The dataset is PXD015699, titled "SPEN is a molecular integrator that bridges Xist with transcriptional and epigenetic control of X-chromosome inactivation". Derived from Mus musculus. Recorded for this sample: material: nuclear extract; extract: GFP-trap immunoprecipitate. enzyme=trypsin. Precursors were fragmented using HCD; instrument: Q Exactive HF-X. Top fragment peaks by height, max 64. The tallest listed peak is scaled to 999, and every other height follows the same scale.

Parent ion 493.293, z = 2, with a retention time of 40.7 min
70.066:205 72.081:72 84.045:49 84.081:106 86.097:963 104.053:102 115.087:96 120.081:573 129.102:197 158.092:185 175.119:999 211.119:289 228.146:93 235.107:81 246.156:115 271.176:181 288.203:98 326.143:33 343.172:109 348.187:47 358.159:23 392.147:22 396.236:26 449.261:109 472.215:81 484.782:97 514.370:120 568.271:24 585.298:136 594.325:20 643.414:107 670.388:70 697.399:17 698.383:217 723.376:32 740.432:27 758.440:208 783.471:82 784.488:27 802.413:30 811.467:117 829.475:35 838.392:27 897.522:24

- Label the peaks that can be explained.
  175.12 y(1); 288.20 y(2); 514.37 y(4); 643.41 y(5); 758.44 y(6); 228.15 b(2); 343.17 b(3); 472.22 b(4); 585.30 b(5); 698.38 b(6); 811.47 b(7); 158.09 y(1)-NH3; 271.18 y(2)-NH3; 740.43 y(6)-H2O; 897.52 y(7)-NH3; 449.26 y(7)-NH3++; 211.12 b(2)-NH3; 326.14 b(3)-NH3; 568.27 b(5)-NH3; 670.39 a(6); 783.47 a(7); 484.78 prec-NH3++; 358.16 int(DEL); 84.05 Imm-E-H2O; 86.10 Imm-L/I

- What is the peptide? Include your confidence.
  #1 ARDELILR | 0.99

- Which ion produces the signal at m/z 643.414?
  The ion at m/z 643.414 is y(5), corresponding to the last 5 residues (ELILR), charge 1+.

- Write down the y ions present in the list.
  y1, y2, y4, y5 and y6.